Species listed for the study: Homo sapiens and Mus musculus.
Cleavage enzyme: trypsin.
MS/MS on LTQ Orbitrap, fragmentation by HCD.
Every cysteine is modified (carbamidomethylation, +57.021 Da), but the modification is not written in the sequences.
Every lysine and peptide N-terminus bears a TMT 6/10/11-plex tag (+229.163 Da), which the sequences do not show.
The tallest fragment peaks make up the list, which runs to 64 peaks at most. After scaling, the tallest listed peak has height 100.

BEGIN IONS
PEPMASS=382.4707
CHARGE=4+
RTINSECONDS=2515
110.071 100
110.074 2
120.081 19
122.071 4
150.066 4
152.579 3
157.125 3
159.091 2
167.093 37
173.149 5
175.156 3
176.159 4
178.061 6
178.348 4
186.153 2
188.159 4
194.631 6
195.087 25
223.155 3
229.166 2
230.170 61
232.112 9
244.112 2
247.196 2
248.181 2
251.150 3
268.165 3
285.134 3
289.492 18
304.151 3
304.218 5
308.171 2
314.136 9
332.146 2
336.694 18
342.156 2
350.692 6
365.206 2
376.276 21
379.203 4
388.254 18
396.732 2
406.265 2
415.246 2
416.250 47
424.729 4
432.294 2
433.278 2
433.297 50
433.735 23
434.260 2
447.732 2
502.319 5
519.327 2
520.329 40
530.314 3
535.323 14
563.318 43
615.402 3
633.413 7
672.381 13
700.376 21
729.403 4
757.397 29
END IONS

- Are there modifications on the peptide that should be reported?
  Negative.

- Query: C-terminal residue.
  Lysine (K).

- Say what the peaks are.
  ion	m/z
y1 +K	376.276
y2 +G	433.297
y3 +S	520.329
y4 +L	633.413
b1 +W	416.250
b2 +F	563.318
b3 +H	700.376
b3++	350.692
b4 +G	757.397
b4++	379.203
b5++ +H	447.732
y3-H2O	502.319
y4-H2O	615.402
a1	388.254
a2	535.323
a3	672.381
a4	729.403
HG-CO internal	167.093
HG internal	195.087
HL-CO internal	223.155
HL internal	251.150
FH internal	285.134
GHL internal	308.171
HGH internal	332.146
FHG internal	342.156
H immonium	110.071
F immonium	120.081
W immonium	159.091
cleaved tag	230.170

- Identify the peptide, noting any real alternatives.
  WFHGHLSGK (confident, 99%)

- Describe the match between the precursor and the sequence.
  The error is -1.5 ppm relative to the theoretical m/z of 382.4713.

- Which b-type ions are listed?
  b1, b2, b3, b4 and b5.

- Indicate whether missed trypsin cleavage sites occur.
  No.

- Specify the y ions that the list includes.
  y1, y2, y3 and y4.